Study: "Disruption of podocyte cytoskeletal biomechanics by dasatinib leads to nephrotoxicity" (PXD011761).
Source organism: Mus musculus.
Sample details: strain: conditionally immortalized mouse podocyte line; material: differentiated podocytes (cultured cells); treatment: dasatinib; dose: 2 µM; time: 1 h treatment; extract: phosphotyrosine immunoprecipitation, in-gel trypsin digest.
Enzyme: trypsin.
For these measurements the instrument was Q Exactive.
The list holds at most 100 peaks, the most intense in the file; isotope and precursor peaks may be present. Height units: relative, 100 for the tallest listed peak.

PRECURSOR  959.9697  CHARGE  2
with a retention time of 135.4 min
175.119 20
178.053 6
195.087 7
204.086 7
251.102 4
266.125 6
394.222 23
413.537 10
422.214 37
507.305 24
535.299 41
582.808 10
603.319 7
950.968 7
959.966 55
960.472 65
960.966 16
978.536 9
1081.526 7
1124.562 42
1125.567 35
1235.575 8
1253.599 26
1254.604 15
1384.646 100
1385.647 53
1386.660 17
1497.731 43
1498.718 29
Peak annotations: 175.119 is y1, 1124.562 is y10, 1253.599 is y11, 1384.646 is y12, 1497.731 is y13, 422.214 is b5, 535.299 is b6, 1235.575 is y11-H2O, 394.222 is a5, 507.305 is a6, 950.968 is precursor-H2O^2+, 959.966 is precursor^2+, 195.087 is GH internal, 251.102 is YS internal, 266.125 is AGH internal, 960.472 is precursor^2+ isotope, 960.966 is precursor^2+ 2nd isotope, 1125.567 is y10 isotope, 1254.604 is y11 isotope, 1385.647 is y12 isotope, 1386.660 is y12 2nd isotope
Candidate: GVAGHIMEGYSEEASLLR (very likely, 90%)
PTMs: none; Calculated monoisotopic mass: 1917.9255 Da; Precursor error: -0.3 ppm; Matched intensity: 88%; Cleavages seen: 5 of 17; Taxon: Mus musculus; Measured neutral mass: 1917.925 Da; Order not fixed by the main ion series: G1-H5, G9-L17